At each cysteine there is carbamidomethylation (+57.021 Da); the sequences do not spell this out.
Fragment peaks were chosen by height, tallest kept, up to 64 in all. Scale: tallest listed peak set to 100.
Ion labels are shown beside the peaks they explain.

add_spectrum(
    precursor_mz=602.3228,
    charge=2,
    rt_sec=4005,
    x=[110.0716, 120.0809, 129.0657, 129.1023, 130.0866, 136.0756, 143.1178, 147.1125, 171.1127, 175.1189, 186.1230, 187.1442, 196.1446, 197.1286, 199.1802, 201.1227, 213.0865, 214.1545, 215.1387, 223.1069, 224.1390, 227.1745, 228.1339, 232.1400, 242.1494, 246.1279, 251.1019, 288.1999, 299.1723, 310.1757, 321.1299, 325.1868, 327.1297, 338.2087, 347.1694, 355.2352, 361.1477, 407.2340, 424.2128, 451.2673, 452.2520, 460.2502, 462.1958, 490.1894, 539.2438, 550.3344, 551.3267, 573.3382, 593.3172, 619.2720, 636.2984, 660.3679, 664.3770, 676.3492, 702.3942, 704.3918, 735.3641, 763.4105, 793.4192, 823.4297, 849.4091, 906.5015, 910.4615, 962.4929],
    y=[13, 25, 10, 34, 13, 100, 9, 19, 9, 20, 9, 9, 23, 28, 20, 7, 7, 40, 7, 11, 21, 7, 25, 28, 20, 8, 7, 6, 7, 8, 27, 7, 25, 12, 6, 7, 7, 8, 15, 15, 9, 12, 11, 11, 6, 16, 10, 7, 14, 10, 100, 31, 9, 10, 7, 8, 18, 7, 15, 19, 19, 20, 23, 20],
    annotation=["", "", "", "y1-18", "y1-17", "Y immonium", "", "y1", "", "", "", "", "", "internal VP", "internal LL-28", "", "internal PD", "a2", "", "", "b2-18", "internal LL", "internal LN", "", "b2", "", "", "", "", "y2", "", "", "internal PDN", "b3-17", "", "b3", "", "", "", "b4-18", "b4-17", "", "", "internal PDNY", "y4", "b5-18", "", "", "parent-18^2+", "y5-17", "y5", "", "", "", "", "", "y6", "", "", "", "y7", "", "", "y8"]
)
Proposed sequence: QLLNVPDNYK
P(correct): 99%
Not ruled out: n/a
PTMs: none
Elemental formula: C54H86N14O17
Theoretical neutral mass: 1202.6295 Da
Error: +1.3 ppm
Intensity explained: 57%
Backbone bonds with an ion: 7 of 9
Protein match: phosphoserine transaminase (GEV33_011539, A0A8J6L500)
Protein positions: 62-71
Species: Tenebrio molitor
Precursor neutral mass: 1202.631 Da
Apparently also in the isolation window: GAYSYSIIDGR [z=2] - b2 129.0657, y1 175.1189, y2 232.1400, y3 347.1694, y4 460.2502, y5 573.3382, y6 660.3679, y7 823.4297, y8 910.4615

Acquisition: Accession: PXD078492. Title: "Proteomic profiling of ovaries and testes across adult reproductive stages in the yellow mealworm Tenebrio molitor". The sample originates from Tenebrio molitor. The sample: material: ovary; time: 1 days post-eclosion. The proteins underwent trypsin digestion. How were the spectra acquired? On Q Exactive HF, using HCD.